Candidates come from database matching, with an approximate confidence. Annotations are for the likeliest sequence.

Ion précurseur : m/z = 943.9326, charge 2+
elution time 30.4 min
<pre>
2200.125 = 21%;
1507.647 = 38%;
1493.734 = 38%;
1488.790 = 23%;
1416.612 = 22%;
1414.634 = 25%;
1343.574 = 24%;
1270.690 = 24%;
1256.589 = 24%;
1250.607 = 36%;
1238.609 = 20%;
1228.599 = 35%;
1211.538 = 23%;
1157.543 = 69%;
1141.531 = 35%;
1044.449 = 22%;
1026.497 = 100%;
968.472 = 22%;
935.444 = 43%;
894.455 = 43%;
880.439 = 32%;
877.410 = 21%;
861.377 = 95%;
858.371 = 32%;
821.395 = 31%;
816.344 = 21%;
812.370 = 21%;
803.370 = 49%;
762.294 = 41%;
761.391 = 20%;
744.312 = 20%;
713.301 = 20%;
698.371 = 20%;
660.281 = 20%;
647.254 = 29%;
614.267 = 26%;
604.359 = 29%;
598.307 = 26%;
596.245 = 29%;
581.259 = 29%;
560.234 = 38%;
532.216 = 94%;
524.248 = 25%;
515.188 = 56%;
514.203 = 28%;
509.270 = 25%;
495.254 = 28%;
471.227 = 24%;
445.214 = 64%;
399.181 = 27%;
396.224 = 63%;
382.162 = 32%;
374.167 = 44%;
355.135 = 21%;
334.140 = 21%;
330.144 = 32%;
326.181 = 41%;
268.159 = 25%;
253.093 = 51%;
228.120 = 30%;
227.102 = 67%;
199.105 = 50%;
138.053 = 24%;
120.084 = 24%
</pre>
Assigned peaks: y4 (532.22), y9 (1026.50), y10 (1141.53), y12 (1343.57), y13 (1414.63), b8 (861.38), b12 (1256.59), y4-H2O (514.20), y4-NH3 (515.19), y5-NH3 (614.27), y11-NH3 (1211.54), FAD internal (334.14), PANI internal (396.22), PEFAD internal (560.23)
Top hit: VPEFADSDPANIVHDFN
Match confidence: 90%
Other candidates: none
Modifications: none; Formula: C84H119N21O29; Monoisotopic mass: 1885.8483 Da; Precursor error: +1.3 ppm; Cleavages seen: 6 of 16; Species: Homo sapiens; Precursor neutral mass: 1885.851 Da

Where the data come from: Species sampled: Homo sapiens. The sample: run type: fraction series; strain: IHW09093; material: HLA-homozygous B lymphoblastoid cells; medium: RPMI with 15% fetal bovine serum and sodium pyruvate; extract: HLA-DQ-bound peptides (SPVL3 antibody affinity eluate); fraction: RP-HPLC fraction 23. Sample preparation did not include digestion with a protease. The instrument used was TripleTOF 5600.